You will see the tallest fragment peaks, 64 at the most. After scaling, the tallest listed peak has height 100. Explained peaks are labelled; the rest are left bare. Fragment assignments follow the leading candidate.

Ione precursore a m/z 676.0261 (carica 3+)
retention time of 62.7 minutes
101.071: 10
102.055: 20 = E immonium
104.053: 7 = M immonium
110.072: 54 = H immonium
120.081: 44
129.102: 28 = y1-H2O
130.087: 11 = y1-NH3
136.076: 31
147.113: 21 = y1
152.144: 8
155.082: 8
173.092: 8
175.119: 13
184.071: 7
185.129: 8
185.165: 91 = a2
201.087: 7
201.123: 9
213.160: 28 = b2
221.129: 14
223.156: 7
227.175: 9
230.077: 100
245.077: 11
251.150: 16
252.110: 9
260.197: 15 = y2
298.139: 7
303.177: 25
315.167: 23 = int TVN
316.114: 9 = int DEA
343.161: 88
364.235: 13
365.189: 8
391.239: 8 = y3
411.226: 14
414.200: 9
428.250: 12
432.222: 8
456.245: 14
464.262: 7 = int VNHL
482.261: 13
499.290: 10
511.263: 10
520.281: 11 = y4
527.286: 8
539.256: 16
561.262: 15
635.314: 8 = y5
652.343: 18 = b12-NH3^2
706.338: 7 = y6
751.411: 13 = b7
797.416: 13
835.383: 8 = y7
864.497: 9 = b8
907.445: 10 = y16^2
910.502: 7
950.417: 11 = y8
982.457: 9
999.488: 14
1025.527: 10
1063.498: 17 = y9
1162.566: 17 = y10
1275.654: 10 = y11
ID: VLSTVNHLVLDEADEMLK (secure)
Modified residues: none; Monoisotopic mass: 2025.0452 Da; Intensity explained: 42%; Cleavages seen: 12 of 17; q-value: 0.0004

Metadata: Proteins were digested with trypsin. Fragmentation: HCD; instrument: Q Exactive HF.